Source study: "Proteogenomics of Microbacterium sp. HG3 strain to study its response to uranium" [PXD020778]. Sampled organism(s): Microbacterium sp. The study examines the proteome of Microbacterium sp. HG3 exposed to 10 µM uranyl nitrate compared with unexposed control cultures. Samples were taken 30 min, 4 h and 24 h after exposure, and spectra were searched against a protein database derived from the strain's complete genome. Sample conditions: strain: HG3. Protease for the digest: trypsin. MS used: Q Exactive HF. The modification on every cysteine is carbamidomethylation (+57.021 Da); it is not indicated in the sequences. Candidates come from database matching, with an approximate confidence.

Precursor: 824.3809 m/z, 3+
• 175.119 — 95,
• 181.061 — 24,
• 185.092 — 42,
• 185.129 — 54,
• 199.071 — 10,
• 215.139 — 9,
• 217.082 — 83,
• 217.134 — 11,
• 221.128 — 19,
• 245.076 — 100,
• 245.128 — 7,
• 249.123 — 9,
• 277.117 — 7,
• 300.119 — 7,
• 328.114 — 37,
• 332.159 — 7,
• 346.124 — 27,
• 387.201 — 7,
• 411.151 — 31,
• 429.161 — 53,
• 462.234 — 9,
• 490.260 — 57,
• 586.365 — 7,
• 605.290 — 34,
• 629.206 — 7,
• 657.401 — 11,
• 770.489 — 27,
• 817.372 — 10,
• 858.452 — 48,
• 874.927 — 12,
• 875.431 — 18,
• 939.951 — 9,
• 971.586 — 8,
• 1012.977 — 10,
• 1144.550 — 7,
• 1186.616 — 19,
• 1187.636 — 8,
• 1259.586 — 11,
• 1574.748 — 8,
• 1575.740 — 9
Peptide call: DETTFEPTTYAERLPDDLSDR
P(correct): 0.90
Alternatives: none
Modifications: none; Chemical formula: C105H159N27O42; Calculated monoisotopic mass: 2470.1136 Da; Mass error: +2.9 ppm; Share of listed intensity explained: 59%; Source protein: Uracil phosphoribosyltransferase (upp, A0ACD4B8R1); Observed mass: 2470.121 Da; Order not shown by the fragments: D1-E2, F5-E6, P7-L14, P15-D16, L18-D20
Ion assignments: y1 +R (175.12); y4 +LSD (490.26); y5 +D (605.29); y7 +PD (817.37); y15^2 (874.93); y17^2 +FE (1012.98); b2 +DE (245.08); b3 +T (346.12); b3-18 (328.11); b4-18 (429.16); a2 (217.08); internal TF-28 (221.13); internal TF (249.12); internal FE (277.12); y15^2+i (875.43)